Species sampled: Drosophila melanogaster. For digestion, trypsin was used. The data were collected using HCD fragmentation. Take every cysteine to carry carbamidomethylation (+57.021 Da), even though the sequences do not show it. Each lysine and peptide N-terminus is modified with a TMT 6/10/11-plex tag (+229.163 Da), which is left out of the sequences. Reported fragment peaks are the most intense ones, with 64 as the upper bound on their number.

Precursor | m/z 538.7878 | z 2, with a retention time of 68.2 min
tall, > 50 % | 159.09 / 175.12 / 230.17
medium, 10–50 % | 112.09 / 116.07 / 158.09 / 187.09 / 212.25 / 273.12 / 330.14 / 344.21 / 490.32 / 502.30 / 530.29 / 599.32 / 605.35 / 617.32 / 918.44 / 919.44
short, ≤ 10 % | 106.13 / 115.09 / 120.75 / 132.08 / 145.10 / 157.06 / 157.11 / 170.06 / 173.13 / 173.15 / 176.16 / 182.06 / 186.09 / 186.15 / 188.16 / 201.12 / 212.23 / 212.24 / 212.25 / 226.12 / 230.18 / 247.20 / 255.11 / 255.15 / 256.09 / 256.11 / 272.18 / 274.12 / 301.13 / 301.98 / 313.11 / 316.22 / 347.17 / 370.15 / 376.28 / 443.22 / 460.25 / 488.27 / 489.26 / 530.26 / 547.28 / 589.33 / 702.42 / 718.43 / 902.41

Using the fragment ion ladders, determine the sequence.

The precursor ion at m/z 538.7878 carries charge 2+, so its neutral mass is 1075.561 Da.

y series, C-terminal residue first, counted from water plus a proton (19.018):
y1 175.12: +156.10 = R
y3 347.17: +172.05 = a gap, perhaps D + G
y4 460.25: +113.08 = L/I
y5 547.28: +87.03 = S
Beyond the last y ion, up to the whole peptide (MH+): 529.29 = a gap, perhaps H + Y, or N + W, after taking off the terminal +229.16

The b series is read from the N-terminus and starts from a proton (1.007):
b1 344.21: +343.20 = N with the terminal +229.16
b2 530.29: +186.08 = W
b3 617.32: +87.03 = S

These singly charged ions give only part of the sequence: NWSL[gap 172.05]R. L is written for L/I.

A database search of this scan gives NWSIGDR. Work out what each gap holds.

172.05 = GD (calculated 172.048)
Whole peptide: calculated 1075.561 Da, measured 1075.561.

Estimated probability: 95%
Ion assignments:
imm(R-NH3)	112.09
y1-H2O	157.11
y1-NH3	158.09
imm(W)	159.09
int(SI-CO)	173.13
y1	175.12
int(SI)	201.12
cleaved tag	230.17
int(WS-H2O)	256.11
y2-NH3	273.12
int(WS)	274.12
a1	316.22
y3-NH3	330.14
b1	344.21
y3	347.17
y4-NH3	443.22
y4	460.25
a2	502.30
y5-NH3	530.26
b2	530.29
y5	547.28
a3	589.33
b3-H2O	599.32
b3	617.32